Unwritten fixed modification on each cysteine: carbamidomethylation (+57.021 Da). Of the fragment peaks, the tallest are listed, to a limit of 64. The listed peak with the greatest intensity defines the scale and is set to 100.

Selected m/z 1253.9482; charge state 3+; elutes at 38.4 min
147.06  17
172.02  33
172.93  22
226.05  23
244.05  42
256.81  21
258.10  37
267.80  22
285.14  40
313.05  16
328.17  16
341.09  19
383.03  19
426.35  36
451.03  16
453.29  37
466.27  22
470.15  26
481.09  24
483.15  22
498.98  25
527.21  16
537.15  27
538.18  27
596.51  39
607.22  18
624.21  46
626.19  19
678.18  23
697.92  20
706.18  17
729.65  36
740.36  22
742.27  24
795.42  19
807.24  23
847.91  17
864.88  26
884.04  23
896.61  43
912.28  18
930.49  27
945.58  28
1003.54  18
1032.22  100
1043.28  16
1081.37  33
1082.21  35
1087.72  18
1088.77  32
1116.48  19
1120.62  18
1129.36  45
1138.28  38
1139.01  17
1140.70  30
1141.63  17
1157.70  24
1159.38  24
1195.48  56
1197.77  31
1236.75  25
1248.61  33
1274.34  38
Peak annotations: 147.06 -> y1, 172.02 -> b2, 285.14 -> b3, 538.18 -> b7-17, 596.51 -> y10^2+, 607.22 -> y5, 624.21 -> b8-18, 678.18 -> y6, 795.42 -> y14^2+, 807.24 -> y7, 896.61 -> y16^2+, 1003.54 -> y18^2+, 1032.22 -> y19^2+, 1081.37 -> y20^2+, 1138.28 -> y21^2+, 1157.70 -> y22-18^2+, 1159.38 -> y36^3+, 1195.48 -> y23^2+ or b14-18, 1236.75 -> y24-18^2+, 1274.34 -> y25^2+
Best match: NGIGGVGSGETNGLGTGGIVGVDAMALVDRLDEAMAEEK
Conf.: 0.90
Not ruled out: none
Modifications: none; Mass error: +3.6 ppm; Matched intensity: 39%; Cleavages seen: 14 of 38

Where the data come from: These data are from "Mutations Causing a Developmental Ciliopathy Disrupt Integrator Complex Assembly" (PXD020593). Species in the dataset: Drosophila melanogaster and Homo sapiens. Protease used: trypsin. Instrument | Orbitrap Fusion. Fragment m/z values are accurate only to about 0.5.